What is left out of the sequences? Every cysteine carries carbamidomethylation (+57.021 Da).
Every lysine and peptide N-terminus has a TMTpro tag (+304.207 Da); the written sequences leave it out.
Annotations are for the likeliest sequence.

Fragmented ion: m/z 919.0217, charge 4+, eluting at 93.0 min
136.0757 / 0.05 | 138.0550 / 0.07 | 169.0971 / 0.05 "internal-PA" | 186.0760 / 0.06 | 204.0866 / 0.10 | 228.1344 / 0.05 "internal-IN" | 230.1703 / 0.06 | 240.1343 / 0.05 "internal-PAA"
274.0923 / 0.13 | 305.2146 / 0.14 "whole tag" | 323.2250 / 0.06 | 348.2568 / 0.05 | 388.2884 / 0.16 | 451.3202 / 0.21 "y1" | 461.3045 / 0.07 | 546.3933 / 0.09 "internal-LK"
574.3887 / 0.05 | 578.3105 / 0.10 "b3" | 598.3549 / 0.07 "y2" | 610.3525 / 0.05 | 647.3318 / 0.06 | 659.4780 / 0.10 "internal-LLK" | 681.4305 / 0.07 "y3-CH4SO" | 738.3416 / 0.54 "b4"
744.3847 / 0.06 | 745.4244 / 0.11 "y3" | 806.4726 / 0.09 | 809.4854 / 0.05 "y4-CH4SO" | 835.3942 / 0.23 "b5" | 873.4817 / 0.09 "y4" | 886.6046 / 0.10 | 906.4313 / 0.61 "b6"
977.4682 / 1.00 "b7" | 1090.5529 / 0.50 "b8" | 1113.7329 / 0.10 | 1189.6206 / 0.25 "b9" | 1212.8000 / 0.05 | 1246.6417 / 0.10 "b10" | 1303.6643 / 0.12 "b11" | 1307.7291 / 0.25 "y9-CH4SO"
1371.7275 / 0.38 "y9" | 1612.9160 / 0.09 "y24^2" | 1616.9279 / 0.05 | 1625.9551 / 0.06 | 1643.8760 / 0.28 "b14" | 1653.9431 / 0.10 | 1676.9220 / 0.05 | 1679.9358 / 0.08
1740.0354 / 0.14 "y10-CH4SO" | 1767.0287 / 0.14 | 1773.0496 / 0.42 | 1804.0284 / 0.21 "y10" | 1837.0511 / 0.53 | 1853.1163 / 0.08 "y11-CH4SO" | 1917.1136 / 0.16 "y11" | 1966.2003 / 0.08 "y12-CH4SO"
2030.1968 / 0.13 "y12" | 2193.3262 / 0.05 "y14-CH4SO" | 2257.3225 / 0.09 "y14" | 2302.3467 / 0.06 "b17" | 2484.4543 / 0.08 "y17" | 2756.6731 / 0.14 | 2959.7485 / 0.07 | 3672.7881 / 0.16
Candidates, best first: {"SGECPAAIVGGINLLLKPNTSVQFM[Oxidation]K": "99%"}
Molecular formula: C145[13C]21H277N35[15N]6O46S2
Cleavages seen: 19 of 25
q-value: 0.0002
From protein: Fatty acid synthase (Fasn, P12785)
Residues: 177-202
Observed mass: 3672.058 Da
Order not shown by the fragments: S1-G2, N13-L14, P18-V22

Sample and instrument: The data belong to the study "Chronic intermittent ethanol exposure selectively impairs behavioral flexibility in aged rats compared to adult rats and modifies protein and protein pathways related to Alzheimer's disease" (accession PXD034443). The sample was prepared from Rattus norvegicus. Experimental condition: material: hippocampus; time: aged (70 weeks old at start); tmt mix: ethanol gavage and water gavage rats; fraction: 22. Cleaved with trypsin. MS used: Q Exactive HF.